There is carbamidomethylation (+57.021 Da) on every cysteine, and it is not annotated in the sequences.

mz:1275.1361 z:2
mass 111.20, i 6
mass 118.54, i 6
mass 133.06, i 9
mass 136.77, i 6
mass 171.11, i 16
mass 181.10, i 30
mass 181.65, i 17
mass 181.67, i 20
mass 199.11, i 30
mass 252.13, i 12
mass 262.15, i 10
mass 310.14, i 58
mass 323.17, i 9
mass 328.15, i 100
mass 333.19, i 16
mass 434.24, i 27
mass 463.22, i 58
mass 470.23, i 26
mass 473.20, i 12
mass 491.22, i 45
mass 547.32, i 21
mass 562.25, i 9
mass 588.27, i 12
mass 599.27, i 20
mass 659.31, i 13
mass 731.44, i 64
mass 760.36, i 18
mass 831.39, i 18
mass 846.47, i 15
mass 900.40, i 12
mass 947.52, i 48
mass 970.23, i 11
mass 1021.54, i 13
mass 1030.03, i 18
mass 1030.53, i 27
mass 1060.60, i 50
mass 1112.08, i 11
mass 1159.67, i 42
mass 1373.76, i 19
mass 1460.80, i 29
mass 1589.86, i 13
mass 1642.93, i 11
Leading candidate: PTEYPATAEESVDVITDALLTASR
Probability correct: 99%
Alternative assignments: nothing close
Modified residues: none | Explained intensity: 85% | Bond coverage: 19 of 23 | Stretches of unproven order: P1-T2, V12-D13, A18-L19, S23-R24
Fragment annotation: 262.15 (y2), 333.19 (y3), 434.24 (y4), 547.32 (y5), 731.44 (y7), 846.47 (y8), 947.52 (y9), 1060.60 (y10), 1159.67 (y11), 1373.76 (y13), 1460.80 (y14), 1589.86 (y15), 1030.03 (y20 2+), 199.11 (b2), 328.15 (b3), 491.22 (b4), 588.27 (b5), 659.31 (b6), 760.36 (b7), 831.39 (b8), 181.10 (b2-H2O), 310.14 (b3-H2O), 473.20 (b4-H2O), 171.11 (a2), 463.22 (a4), 470.23 (int. PATAE), 599.27 (int. PATAEE), 1030.53 (y20 2+ isotope)

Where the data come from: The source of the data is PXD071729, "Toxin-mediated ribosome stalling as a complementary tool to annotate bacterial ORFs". Sampled organism(s): Mycobacterium tuberculosis H37Rv. The proteins were cleaved with trypsin. Spectra were acquired on Orbitrap Eclipse.